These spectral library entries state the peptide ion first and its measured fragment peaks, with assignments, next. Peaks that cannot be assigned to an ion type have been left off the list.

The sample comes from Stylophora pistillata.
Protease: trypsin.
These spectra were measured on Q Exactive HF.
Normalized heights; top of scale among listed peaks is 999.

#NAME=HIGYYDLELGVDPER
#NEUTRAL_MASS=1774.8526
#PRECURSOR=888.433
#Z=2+
Product m/z;int;Ion
110.072;243;H immonium
129.102;411;int GV-CO
136.076;211;Y immonium
157.098;96;int GV
175.119;233;y1
223.156;759;a2
251.151;442;b2
401.215;860;y3
634.298;132;b5
749.328;92;b6
785.416;155;y7
1027.543;167;y9
1305.627;203;y11
1375.650;238;b12
1525.717;999;y13
1638.800;203;y14
//
Reliability: 99%

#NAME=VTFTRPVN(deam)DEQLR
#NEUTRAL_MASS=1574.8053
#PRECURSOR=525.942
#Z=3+
Product m/z;int;Ion
101.071;25;Q immonium
102.055;18;E immonium
112.087;25;R-NH3 immonium
120.081;200;F immonium
158.092;29;y1-NH3
169.133;17;int PV-CO
173.128;346;a2
175.118;188;y1
183.112;42;b2-H2O
197.128;19;int PV
201.123;201;b2
221.128;95;int TF-CO
231.112;21;int TF-H2O
249.122;30;int TF
271.176;25;y2-NH3
288.202;43;y2
405.223;67;int FTR
416.259;50;y3
486.242;16;y8 2+
506.271;28;int TFTR
545.302;136;y4
564.290;48;y9 2+
614.815;259;y10 2+
660.329;125;y5
679.343;34;y11-H2O 2+
688.349;999;y11 2+
729.868;59;y12-H2O 2+
738.873;684;y12 2+
775.352;53;y6
971.476;184;y8
1110.548;18;y9-NH3
//
Reliability: 99%